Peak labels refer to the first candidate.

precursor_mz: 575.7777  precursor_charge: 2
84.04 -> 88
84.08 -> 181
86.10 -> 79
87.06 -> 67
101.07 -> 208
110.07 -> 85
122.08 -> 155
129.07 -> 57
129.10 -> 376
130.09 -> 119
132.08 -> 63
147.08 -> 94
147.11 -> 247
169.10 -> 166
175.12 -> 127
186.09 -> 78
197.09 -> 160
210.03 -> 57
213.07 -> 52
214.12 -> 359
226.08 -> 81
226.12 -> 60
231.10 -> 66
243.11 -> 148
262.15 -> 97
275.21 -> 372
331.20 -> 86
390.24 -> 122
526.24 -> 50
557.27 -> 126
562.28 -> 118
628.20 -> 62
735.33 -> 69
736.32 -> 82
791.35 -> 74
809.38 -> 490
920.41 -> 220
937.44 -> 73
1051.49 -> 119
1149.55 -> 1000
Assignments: y1 (147.11), y2 (275.21), y3 (390.24), y5 (562.28), y7 (809.38), y8 (937.44), y9 (1051.49), y9^2+ (526.24), b2 (214.12), y1-H2O (129.10), y1-NH3 (130.09), y6-NH3 (735.33), y8-NH3 (920.41), b2-NH3 (197.09), internal QG (186.09), internal NQ (243.11), immonium Q-NH3 (84.04), immonium K-NH3 (84.08), immonium N (87.06), immonium Q (101.07)
Ranking:
#1 VNQGW(+3.99)GDDKK (90%)
Modifications: oxidation to kynurenine on W5
Chemical formula: C48H75N15O18
Intensity explained: 58%
Bond coverage: 7 of 9
Taxon: Saccharomyces cerevisiae
Neutral mass: 1149.541 Da
Order not fixed by the main ion series: G4-W5, G6-D7

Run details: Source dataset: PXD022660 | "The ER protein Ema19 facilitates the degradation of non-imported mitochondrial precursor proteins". Organisms in this study: Chlamydomonas reinhardtii and Saccharomyces cerevisiae. Experimental condition: material: cell lysate; medium: full medium with 2% glucose; extract: GFP-Trap co-immunoprecipitation, on-bead tryptic digest. Protease: trypsin. Spectrometer: Q Exactive HF. Fragment m/z values are singly charged equivalents where a charge could be assigned, and as recorded otherwise.